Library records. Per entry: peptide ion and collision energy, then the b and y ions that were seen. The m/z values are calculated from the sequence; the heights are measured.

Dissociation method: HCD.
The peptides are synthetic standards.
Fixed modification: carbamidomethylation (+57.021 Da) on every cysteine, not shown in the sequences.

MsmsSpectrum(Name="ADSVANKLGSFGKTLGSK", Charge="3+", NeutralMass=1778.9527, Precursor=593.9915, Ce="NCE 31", mzs=np.array([147.113,187.071,234.145,274.103,291.166,345.711,373.172,404.250,444.209,491.272,505.298,638.338,668.883,704.401,745.404,753.936,797.452,817.431,854.965,856.452]), intensities=np.array([130,490,70,230,220,30,70,100,30,20,230,20,280,999,30,340,889,20,280,20]), label=["y1","b2","y2","b3","y3","y7^2","b4","y4","b5","y10^2","y5","b13^2","y13^2","y14^2","b15^2","y15^2","y16^2","b17^2","y17^2","b9"])

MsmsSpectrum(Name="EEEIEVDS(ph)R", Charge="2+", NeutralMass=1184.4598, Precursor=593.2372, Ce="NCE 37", mzs=np.array([175.119,259.092,388.135,556.213,685.255]), intensities=np.array([999,859,400,220,220]), label=["y1","b2","b3","y4","y5"])

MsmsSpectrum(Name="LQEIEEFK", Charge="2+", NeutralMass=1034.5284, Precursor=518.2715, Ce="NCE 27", mzs=np.array([147.113,242.150,294.181,333.179,371.193,423.224,461.729,484.277,552.266,665.350,794.393,922.452]), intensities=np.array([40,519,180,20,120,70,90,10,140,210,999,150]), label=["y1","b2","y2","y5^2","b3","y3","y7^2","b4","y4","y5","y6","y7"])

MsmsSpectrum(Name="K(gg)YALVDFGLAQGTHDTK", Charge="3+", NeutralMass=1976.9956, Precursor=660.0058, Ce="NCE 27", mzs=np.array([136.074,147.113,248.160,301.151,363.187,393.691,406.208,429.209,477.246,485.751,500.246,504.761,587.796,590.330,596.822,601.294,645.310,658.315,689.398,694.844,751.386,786.374,786.904,804.425,857.411,865.928,868.436,951.493,970.495,1008.515,1027.517,1174.585]), intensities=np.array([210,290,440,200,190,120,250,230,280,90,130,140,230,160,100,110,210,779,280,260,300,529,749,579,999,300,360,120,200,839,350,100]), label=["Y immonium","y1","y2","y5^2","y3","y7^2","b2","y8^2","b3","y9^2","y4","b8^2","y11^2","b4","b10^2","y5","y12^2","y6","b5","y13^2","y14^2","y7","y15^2","b6","y8","b15^2","y16^2","b7","y9","b8","y10","y11"])

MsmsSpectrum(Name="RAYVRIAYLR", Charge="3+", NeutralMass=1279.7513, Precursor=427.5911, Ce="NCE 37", mzs=np.array([175.119,228.146,288.203,323.693,380.235,391.209,415.753,445.782,451.266,490.277,497.285,522.303,527.314,553.827,562.832,635.388,646.378,830.500,993.563]), intensities=np.array([829,90,200,310,60,639,380,80,440,400,400,999,280,100,749,569,60,30,30]), label=["y1","b2","y2","b5^2","b6^2","b3","b7^2","y7^2","y3","b4","b8^2","y4","y8^2","b9^2","y9^2","y5","b5","b7","b8"])

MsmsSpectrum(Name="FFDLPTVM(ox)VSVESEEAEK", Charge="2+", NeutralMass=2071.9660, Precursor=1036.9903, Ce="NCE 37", mzs=np.array([147.113,276.155,295.144,347.193,410.171,476.235,605.278,692.310,775.866,821.352,920.421,1007.453,1106.521,1253.557,1468.703,1550.725]), intensities=np.array([70,50,310,100,999,100,60,170,30,160,90,230,150,60,20,30]), label=["y1","y2","b2","y3","b3","y4","y5","y6","y14^2","y7","y8","y9","y10","y11","b13","y14"])

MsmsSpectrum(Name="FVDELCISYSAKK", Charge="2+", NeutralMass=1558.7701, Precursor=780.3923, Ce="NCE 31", mzs=np.array([147.113,247.144,275.208,346.245,362.171,433.277,478.747,491.214,535.289,596.340,599.810,604.298,657.324,683.372,706.858,764.328,796.456,877.412,956.487,1069.571,1198.614,1313.641,1412.709]), intensities=np.array([140,519,120,100,460,260,30,320,70,180,60,110,260,619,140,60,390,30,979,440,210,999,40]), label=["y1","b2","y2","y3","b3","y4","y8^2","b4","y9^2","y5","y10^2","b5","y11^2","y6","y12^2","b6","y7","b7","y8","y9","y10","y11","y12"])

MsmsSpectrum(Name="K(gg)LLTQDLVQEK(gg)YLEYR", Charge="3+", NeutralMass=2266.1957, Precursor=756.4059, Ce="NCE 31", mzs=np.array([175.119,338.182,356.229,372.190,407.227,463.769,467.225,469.313,493.259,513.303,557.780,570.361,580.309,621.809,641.854,671.344,698.420,727.886,743.372,762.923,785.399,813.446,844.454,849.428,899.952,926.531,956.494,965.518,985.510,1013.036,1025.599,1114.553,1153.658,1242.611,1282.700,1341.680,1454.764,1569.791]), intensities=np.array([210,719,310,60,150,90,549,490,150,10,80,130,549,130,30,170,80,60,999,40,50,699,20,60,280,609,290,20,569,50,330,659,70,779,70,240,40,50]), label=["y1","y2","b2","y5^2","b6^2","b7^2","y3","b3","y6^2","b8^2","y7^2","b4","y4","y8^2","b10^2","y9^2","b5","y10^2","y5","b11^2","y11^2","b6","b12^2","y12^2","y13^2","b7","y14^2","b14^2","y6","y15^2","b8","y7","b9","y8","b10","y9","y10","y11"])

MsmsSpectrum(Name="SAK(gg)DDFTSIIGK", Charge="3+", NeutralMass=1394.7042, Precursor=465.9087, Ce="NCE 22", mzs=np.array([147.113,159.076,204.134,259.171,309.695,316.138,317.218,383.229,389.672,401.214,430.302,440.196,516.241,517.334,618.382,619.325,631.268,654.843,778.337,966.416]), intensities=np.array([80,150,200,40,220,40,300,60,130,40,280,160,50,999,849,280,170,50,290,50]), label=["y1","b2","y2","y5^2","y6^2","b5^2","y3","y7^2","b6^2","b3","y4","b7^2","b4","y5","y6","y10^2","b5","y11^2","b6","b8"])

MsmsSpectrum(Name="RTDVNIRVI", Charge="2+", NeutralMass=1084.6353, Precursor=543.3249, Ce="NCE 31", mzs=np.array([132.102,231.170,258.156,293.651,350.193,373.183,387.271,414.751,428.243,472.251,477.778,500.355,586.294,614.398,699.378,713.467,828.494,929.541]), intensities=np.array([80,120,60,30,50,729,40,20,999,140,200,70,480,90,200,779,210,320]), label=["y1","y2","b2","b5^2","b6^2","b3","y3","y7^2","b7^2","b4","b8^2","y4","b5","y5","b6","y6","y7","y8"])

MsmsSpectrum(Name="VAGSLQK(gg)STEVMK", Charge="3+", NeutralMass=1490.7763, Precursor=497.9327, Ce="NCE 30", mzs=np.array([147.113,171.113,228.134,278.153,315.166,377.222,428.250,468.745,506.264,532.774,556.309,589.316,607.312,632.832,661.343,694.344,696.861,936.482,1064.541,1115.569,1177.625]), intensities=np.array([410,539,90,450,40,230,40,140,120,270,50,360,310,300,639,999,979,769,300,50,40]), label=["y1","b2","b3","y2","b4","y3","b5","y7^2","y4","y8^2","b6","y9^2","y5","y10^2","y11^2","y6","y12^2","y7","y8","b10","y9"])